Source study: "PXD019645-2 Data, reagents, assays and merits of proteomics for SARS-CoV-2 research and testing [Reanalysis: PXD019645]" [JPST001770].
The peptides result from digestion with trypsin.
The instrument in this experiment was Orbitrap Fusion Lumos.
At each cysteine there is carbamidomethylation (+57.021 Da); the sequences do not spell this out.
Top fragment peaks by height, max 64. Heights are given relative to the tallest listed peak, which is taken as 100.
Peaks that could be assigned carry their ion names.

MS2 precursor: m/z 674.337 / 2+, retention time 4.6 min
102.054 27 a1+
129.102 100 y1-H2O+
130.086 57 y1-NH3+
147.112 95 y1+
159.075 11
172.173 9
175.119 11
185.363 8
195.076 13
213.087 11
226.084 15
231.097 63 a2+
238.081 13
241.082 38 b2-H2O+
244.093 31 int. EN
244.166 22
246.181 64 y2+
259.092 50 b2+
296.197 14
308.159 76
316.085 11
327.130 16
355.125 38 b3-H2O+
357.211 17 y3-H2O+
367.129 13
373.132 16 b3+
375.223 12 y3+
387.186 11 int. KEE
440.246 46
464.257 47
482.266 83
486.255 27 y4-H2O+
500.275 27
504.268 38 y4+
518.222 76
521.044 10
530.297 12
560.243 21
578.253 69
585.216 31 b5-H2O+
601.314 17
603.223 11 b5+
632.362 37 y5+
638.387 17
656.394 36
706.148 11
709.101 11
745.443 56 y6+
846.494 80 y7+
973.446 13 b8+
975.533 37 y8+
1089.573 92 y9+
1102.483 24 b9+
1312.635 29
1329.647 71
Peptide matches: {"EENETLKEEVK": "99%"}
Theoretical neutral mass: 1346.6565 Da | Matched intensity: 56% | Neutral mass: 1346.659 Da